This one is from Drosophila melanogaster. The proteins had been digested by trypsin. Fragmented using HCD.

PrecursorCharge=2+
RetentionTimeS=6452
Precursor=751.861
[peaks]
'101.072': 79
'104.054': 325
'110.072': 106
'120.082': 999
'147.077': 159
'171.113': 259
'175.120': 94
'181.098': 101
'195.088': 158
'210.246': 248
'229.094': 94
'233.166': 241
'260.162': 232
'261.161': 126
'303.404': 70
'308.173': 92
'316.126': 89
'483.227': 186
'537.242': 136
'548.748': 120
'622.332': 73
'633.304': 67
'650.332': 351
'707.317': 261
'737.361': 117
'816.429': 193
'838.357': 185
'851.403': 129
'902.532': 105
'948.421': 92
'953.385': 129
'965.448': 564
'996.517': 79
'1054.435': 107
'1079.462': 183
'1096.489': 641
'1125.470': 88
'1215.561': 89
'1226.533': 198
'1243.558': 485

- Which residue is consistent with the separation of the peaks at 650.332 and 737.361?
  Observed 87.029, residue mass 87.032, matched to serine (S).

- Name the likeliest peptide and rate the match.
    GHLDNISNNMFIGA (confidence 99%)

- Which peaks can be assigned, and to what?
  * 104.054 = imm. M
* 110.072 = imm. H
* 120.082 = imm. F
* 147.077 = y2
* 171.113 = int. IG
* 195.088 = b2
* 229.094 = int. NN
* 233.166 = int. FI-CO
* 260.162 = y3
* 261.161 = int. FI
* 308.173 = b3
* 316.126 = int. SNN
* 483.227 = b9^2
* 537.242 = b5
* 548.748 = b10^2
* 622.332 = a6
* 633.304 = b6-NH3
* 650.332 = b6
* 737.361 = b7
* 851.403 = b8
* 948.421 = b9-NH3
* 965.448 = b9
* 1079.462 = b10-NH3
* 1096.489 = b10
* 1215.561 = a11
* 1226.533 = b11-NH3
* 1243.558 = b11

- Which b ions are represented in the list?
  b2, b3, b5, b6, b7, b8, b9, b10 and b11.

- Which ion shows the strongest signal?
  Identity of m/z 120.082: imm. F - the immonium ion of phenylalanine.

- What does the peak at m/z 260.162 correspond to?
  m/z 260.162 is identified as y3, representing the last 3 residues (IGA), charge 1+.

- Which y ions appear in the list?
  y2 and y3.